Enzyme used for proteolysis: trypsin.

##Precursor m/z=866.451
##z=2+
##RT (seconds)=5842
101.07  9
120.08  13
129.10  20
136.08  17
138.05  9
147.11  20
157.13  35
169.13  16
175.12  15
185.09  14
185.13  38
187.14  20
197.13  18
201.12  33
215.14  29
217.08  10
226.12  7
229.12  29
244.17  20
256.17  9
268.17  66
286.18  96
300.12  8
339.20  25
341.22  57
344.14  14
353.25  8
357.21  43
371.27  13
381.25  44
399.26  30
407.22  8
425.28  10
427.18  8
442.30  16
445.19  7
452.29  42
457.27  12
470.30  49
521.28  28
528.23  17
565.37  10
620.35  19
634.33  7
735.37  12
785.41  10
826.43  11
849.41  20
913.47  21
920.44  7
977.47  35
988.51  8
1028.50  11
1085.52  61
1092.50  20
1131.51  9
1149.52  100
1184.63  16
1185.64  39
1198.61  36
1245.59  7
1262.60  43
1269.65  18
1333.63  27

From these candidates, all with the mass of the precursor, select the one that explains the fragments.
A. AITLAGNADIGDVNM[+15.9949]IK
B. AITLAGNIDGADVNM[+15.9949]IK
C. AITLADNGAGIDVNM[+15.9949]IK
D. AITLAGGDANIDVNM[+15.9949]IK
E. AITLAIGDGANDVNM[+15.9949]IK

Option E: AITLAIGDGANDVNM[+15.9949]IK. Number of matched b and y ions: 10 for A, 10 for B, 10 for C, 10 for D and 15 for E.

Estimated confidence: 0.99
Interpreted peaks:
129.10,y1-H2O
147.11,y1
157.13,a2
185.13,b2
187.14,internal-IT-CO
197.13,internal-IT-H2O
215.14,internal-IT
268.17,b3-H2O
286.18,b3
371.27,a4
381.25,b4-H2O
399.26,b4
442.30,a5
452.29,b5-H2O
457.27,y4-CH4SO
470.30,b5
521.28,y4
565.37,b6-H2O
620.35,y5
735.37,y6
785.41,y7-CH4SO
849.41,y7
913.47,y9-CH4SO
920.44,y8
977.47,y9
1028.50,y10-CH4SO
1085.52,y11-CH4SO
1092.50,y10
1131.51,y11-H2O
1149.52,y11
1198.61,y12-CH4SO
1245.59,y12-NH3
1262.60,y12
1333.63,y13